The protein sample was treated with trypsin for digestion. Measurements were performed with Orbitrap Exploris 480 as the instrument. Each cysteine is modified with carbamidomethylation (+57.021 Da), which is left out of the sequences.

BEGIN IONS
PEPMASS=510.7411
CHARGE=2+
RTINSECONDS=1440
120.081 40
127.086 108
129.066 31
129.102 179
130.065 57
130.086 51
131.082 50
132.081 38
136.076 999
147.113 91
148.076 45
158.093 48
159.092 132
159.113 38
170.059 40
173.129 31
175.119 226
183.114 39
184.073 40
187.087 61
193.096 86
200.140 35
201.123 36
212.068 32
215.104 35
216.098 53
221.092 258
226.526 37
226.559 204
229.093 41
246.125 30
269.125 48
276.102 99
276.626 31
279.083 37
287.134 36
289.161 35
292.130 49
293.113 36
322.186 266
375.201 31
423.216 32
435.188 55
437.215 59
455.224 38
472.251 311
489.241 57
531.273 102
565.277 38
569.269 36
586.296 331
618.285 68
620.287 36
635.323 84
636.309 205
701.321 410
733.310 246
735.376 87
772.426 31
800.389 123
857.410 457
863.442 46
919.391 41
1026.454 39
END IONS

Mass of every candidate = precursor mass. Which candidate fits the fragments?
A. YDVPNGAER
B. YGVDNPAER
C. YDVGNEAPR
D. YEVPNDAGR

B - YGVDNPAER. Count of matched b and y ions: 3 for A, 9 for B, 5 for C and 4 for D.

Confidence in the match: 0.99
Annotated peaks:
136.076 imm(Y)
857.410 y8
701.321 y6
586.296 y5
472.251 y4
221.092 b2
175.119 y1
800.389 y7
193.096 a2
435.188 b4
158.093 y1-NH3
455.224 y4-NH3
287.134 y2-NH3
569.269 y5-NH3
215.104 internal-VD
375.201 y3
Looks chimeric with: VWDEAENR, 2+, precursor 509.73. Ions: y2 289.161, y4 489.241, y5 618.285, y6 733.310, y7 919.391